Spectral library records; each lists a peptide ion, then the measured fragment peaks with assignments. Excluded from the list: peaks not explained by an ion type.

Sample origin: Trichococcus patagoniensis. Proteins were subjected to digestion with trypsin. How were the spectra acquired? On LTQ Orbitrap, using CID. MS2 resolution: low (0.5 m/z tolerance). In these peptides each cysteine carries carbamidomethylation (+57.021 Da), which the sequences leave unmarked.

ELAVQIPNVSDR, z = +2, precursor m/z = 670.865
- Masse 514.38, Int. 3 y9++
- Masse 522.95, Int. 10 b5-H2O+
- Masse 541.18, Int. 10 b5+
- Masse 626.32, Int. 3 a6+
- Masse 636.12, Int. 35 b6-H2O+
- Masse 654.25, Int. 26 b6+
- Masse 687.32, Int. 100 y6+
- Masse 800.39, Int. 32 y7+
- Masse 928.44, Int. 36 y8+
- Masse 964.25, Int. 6 b9+
- Masse 1027.51, Int. 9 y9+
- Masse 1051.29, Int. 4 b10+
Probability: 99%

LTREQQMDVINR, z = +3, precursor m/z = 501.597
- Masse 175.17, Int. 10 y1+
- Masse 289.25, Int. 20 y2+
- Masse 374.24, Int. 10 y6++
- Masse 378.66, Int. 30 b6++
- Masse 402.29, Int. 60 y3+
- Masse 435.30, Int. 36 b7-H2O++
- Masse 444.27, Int. 43 b7++
- Masse 551.27, Int. 51 b9++
- Masse 607.77, Int. 50 b10++
- Masse 616.24, Int. 95 y5+
- Masse 628.30, Int. 22 b5+
- Masse 644.98, Int. 23 y10++
- Masse 665.15, Int. 100 b11++
- Masse 695.26, Int. 22 y11++
- Masse 747.30, Int. 33 y6+
- Masse 756.29, Int. 38 b6+
Probability: 99%

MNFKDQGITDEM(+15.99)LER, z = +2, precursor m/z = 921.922
- Masse 564.22, Int. 17 y4+
- Masse 618.07, Int. 13 b5-H2O+
- Masse 636.20, Int. 38 b5+
- Masse 693.36, Int. 65 y5+
- Masse 694.34, Int. 15 y5+ isotope
- Masse 799.53, Int. 62 y13++
- Masse 808.12, Int. 21 y6+
- Masse 856.41, Int. 21 y14++
- Masse 909.22, Int. 100 y7+
- Masse 910.31, Int. 25 y7+ isotope
- Masse 934.44, Int. 11 b8+
- Masse 1022.43, Int. 16 y8+
- Masse 1035.19, Int. 11 b9+
- Masse 1079.26, Int. 64 y9+
- Masse 1080.28, Int. 29 y9+ isotope
- Masse 1150.32, Int. 46 b10+
- Masse 1151.30, Int. 23 b10+ isotope
- Masse 1190.45, Int. 41 y10-NH3+
- Masse 1207.39, Int. 59 y10+
- Masse 1208.54, Int. 18 y10+ isotope
- Masse 1322.46, Int. 97 y11+
- Masse 1323.39, Int. 37 y11+ isotope
- Masse 1450.49, Int. 12 y12+
Probability: 99%

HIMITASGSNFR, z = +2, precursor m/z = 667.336
- Masse 223.12, Int. 9 a2+
- Masse 251.12, Int. 20 b2+
- Masse 364.30, Int. 18 b3-H2O+
- Masse 382.32, Int. 3 b3+
- Masse 467.13, Int. 3 a4+
- Masse 495.13, Int. 13 b4+
- Masse 578.01, Int. 4 b5-H2O+
- Masse 580.29, Int. 8 y5+
- Masse 596.10, Int. 8 b5+
- Masse 639.28, Int. 2 a6+
- Masse 649.25, Int. 13 b6-H2O+ or y6-H2O+
- Masse 658.17, Int. 9 precursor-H2O++
- Masse 736.27, Int. 2 b7-H2O+
- Masse 738.24, Int. 13 y7+
- Masse 754.28, Int. 9 b7+
- Masse 755.32, Int. 3 b7+ isotope
- Masse 839.30, Int. 34 y8+
- Masse 952.33, Int. 24 y9+
- Masse 1012.19, Int. 2 b10+
- Masse 1083.32, Int. 100 y10+
- Masse 1084.48, Int. 8 y10+ isotope
- Masse 1196.41, Int. 6 y11+
Probability: 99%

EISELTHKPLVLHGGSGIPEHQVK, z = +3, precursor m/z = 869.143
- Masse 511.20, Int. 19 y4+
- Masse 623.03, Int. 29 y12++ or y5-NH3+
- Masse 671.90, Int. 17 b12-H2O++
- Masse 679.96, Int. 18 y13++
- Masse 737.24, Int. 49 y6+
- Masse 738.38, Int. 21 y6+ isotope
- Masse 740.43, Int. 73 b13-H2O++
- Masse 749.23, Int. 60 b13++
- Masse 797.37, Int. 16 b15-H2O++
- Masse 820.64, Int. 37 b23+++
- Masse 834.59, Int. 39 y16++
- Masse 850.32, Int. 36 y7+
- Masse 851.47, Int. 15 y7+ isotope
- Masse 898.63, Int. 26 y17++
- Masse 907.42, Int. 15 y8+
- Masse 935.18, Int. 100 b18++
- Masse 938.28, Int. 20 b8+
- Masse 966.95, Int. 14 y18++
- Masse 1017.80, Int. 43 y19++
- Masse 1048.06, Int. 37 b20++
- Masse 1116.72, Int. 38 b21++
- Masse 1182.31, Int. 15 y22++
Probability: 99%